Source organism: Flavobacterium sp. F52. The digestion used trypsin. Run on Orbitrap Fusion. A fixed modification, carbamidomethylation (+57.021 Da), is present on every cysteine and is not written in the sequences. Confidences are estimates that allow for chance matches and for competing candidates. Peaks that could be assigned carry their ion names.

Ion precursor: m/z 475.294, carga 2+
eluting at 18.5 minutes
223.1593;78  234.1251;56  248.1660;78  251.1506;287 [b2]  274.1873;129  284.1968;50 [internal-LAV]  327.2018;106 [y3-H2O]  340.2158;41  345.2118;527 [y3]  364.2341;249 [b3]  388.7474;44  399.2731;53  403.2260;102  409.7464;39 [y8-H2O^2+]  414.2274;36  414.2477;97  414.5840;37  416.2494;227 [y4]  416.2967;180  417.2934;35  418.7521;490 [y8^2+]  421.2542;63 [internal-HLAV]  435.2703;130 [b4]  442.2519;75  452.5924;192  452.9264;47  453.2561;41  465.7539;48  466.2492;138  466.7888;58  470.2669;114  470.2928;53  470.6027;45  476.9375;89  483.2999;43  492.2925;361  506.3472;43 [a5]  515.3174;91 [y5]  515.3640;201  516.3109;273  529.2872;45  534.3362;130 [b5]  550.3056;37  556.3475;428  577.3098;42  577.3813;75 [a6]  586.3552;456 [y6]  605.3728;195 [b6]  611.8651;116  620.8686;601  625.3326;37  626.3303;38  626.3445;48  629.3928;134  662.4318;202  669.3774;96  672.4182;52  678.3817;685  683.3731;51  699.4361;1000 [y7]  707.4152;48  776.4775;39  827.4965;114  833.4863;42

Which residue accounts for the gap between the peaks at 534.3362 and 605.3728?
The gap comes to 71.0366. The residue that fits is alanine (A), residue mass 71.0371.

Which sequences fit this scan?
LHLAVAPTK
ID confidence: secure, 99%

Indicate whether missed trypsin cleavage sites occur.
No missed sites.

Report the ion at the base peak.
m/z 699.4361 is identified as y7, representing the last 7 residues (LAVAPTK), charge 1+.

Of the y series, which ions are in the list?
y3, y4, y5, y6, y7 and y8.